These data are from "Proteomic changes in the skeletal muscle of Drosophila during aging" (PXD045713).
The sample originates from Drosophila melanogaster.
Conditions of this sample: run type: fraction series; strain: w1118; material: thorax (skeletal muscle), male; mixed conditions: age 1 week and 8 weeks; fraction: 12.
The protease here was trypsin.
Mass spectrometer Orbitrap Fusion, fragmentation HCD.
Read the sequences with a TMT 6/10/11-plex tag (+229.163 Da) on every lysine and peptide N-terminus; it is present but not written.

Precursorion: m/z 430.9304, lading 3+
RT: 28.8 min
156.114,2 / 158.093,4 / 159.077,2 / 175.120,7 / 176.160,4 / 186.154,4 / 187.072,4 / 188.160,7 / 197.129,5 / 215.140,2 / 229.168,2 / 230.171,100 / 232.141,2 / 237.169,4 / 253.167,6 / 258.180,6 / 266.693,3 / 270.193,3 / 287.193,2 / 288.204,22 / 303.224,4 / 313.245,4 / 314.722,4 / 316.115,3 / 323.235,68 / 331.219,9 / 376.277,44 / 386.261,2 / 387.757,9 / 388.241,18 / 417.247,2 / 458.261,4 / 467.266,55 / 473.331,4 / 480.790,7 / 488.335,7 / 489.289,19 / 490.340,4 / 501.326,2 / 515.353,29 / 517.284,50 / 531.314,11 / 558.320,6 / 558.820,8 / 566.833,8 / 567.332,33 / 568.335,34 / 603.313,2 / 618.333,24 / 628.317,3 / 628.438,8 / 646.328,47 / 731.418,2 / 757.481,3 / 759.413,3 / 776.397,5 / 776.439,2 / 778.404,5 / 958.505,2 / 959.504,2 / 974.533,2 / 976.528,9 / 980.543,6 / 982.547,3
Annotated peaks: y1 376.277, y2(2+) 266.693, y3(2+) 323.235, y4(2+) 387.757, y6(2+) 480.790, b1 331.219, b2 388.241, b3 517.284, b4 646.328, b5 759.413, b6(2+) 458.261, y2-NH3 515.353, y2-NH3(2+) 258.180, y3-NH3 628.438, y3-NH3(2+) 314.722, y4-NH3 757.481, b4-H2O 628.317, a1 303.224, a3 489.289, a4 618.333, a5 731.418, internal-GE-CO 159.077, internal-GE 187.072, internal-IR 270.193, internal-GEE 316.115, intact tag 230.171
Plausible peptides:
#1 TGEEIRK (99%)
Formula: C50[13C]8H101N13[15N]2O17
Monoisotopic mass: 1289.7709 Da
Precursor mass error: -1.2 ppm
Intensity explained: 62%
Bond coverage: 6 of 6
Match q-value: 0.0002
Organism: Drosophila melanogaster